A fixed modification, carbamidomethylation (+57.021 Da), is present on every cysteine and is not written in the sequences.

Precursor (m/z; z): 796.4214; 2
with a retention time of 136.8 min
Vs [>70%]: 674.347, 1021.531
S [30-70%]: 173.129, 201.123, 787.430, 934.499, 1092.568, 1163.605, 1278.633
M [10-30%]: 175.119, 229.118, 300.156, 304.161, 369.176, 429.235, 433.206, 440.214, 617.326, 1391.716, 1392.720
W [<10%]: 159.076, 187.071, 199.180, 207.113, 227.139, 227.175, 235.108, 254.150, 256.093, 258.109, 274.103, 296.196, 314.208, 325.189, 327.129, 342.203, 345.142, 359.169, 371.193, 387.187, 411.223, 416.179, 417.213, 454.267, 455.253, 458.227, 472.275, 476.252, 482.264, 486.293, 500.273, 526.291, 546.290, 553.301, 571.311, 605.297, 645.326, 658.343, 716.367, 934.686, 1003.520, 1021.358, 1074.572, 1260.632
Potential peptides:
1) SLLDAASFIGAIEER - 0.99
Mods: none | Molecular formula: C70H114N18O24 | Theoretical neutral mass: 1590.8253 Da | Precursor mass error: +1.8 ppm | Intensity explained: 88% | Bonds covered: 13 of 14 | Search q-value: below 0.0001 | Organism: Bdellovibrio bacteriovorus
Fragment matches:
m/z 1021.531: y9
m/z 674.347: y6
m/z 1092.568: y10
m/z 173.129: a2
m/z 787.430: y7
m/z 1278.633: y12
m/z 201.123: b2
m/z 934.499: y8
m/z 1163.605: y11
m/z 304.161: y2
m/z 175.119: y1
m/z 1392.720: y13 M+1
m/z 1391.716: y13
m/z 429.235: b4
m/z 433.206: y3
m/z 617.326: y5
m/z 300.156: int LDA
m/z 229.118: int LD
m/z 546.290: y4
m/z 482.264: b5-18
m/z 207.113: int SF-28
m/z 411.223: b4-18
m/z 314.208: b3
m/z 235.108: int SF
m/z 571.311: b6
m/z 371.193: int LDAA
m/z 500.273: b5
m/z 553.301: b6-18
m/z 345.142: int DAAS
m/z 1003.520: y9-18
m/z 342.203: int LLD
m/z 472.275: a5
m/z 258.109: int DAA
m/z 658.343: b7
m/z 187.071: int DA
m/z 1260.632: y12-18
m/z 416.179: y3-17
m/z 227.175: int LL
m/z 296.196: b3-18
m/z 199.180: int LL-28
m/z 159.076: int AS

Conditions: Proteins were digested with trypsin. Fragmentation used: HCD.